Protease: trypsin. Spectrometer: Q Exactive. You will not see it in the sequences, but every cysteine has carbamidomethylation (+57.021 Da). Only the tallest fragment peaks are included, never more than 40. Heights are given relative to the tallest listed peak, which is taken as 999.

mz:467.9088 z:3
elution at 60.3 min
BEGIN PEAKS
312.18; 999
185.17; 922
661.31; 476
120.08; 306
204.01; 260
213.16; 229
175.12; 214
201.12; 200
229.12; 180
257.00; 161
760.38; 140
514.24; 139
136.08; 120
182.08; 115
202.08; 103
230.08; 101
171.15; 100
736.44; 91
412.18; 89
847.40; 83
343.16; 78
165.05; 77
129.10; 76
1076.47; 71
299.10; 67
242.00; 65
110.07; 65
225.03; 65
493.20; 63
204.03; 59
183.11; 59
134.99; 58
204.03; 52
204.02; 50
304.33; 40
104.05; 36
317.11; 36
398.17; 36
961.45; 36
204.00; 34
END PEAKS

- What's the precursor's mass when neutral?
  Taking the proton mass 1.00728 off the m/z and then multiplying by 3 gives 1400.705 Da.

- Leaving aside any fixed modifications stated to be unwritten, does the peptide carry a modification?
  No, nothing to report.

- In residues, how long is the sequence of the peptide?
  Peptide length = 12 residues.

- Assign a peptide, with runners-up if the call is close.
  IVLDNSVFSDHR
Confidence in the match: 99%

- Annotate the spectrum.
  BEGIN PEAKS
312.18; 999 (y2)
185.17; 922 (a2)
661.31; 476 (y5)
120.08; 306 (immonium F)
204.01; 260 (unassigned)
213.16; 229 (b2)
175.12; 214 (y1)
201.12; 200 (internal-LD-CO)
229.12; 180 (internal-LD)
257.00; 161 (unassigned)
760.38; 140 (y6)
514.24; 139 (y4)
136.08; 120 (unassigned)
182.08; 115 (unassigned)
202.08; 103 (internal-NS)
230.08; 101 (internal-DN)
171.15; 100 (unassigned)
736.44; 91 (unassigned)
412.18; 89 (unassigned)
847.40; 83 (y7)
343.16; 78 (internal-LDN)
165.05; 77 (unassigned)
129.10; 76 (unassigned)
1076.47; 71 (y9)
299.10; 67 (internal-DNS-H2O)
242.00; 65 (unassigned)
110.07; 65 (immonium H)
225.03; 65 (unassigned)
493.20; 63 (unassigned)
204.03; 59 (unassigned)
183.11; 59 (unassigned)
134.99; 58 (unassigned)
204.03; 52 (unassigned)
204.02; 50 (unassigned)
304.33; 40 (unassigned)
104.05; 36 (unassigned)
317.11; 36 (internal-DNS)
398.17; 36 (unassigned)
961.45; 36 (y8)
204.00; 34 (unassigned)
END PEAKS

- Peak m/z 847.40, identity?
  mz=847.40; ion=y7; description=the last 7 residues (SVFSDHR), charge 1+

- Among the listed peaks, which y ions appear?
  y1, y2, y4, y5, y6, y7, y8 and y9.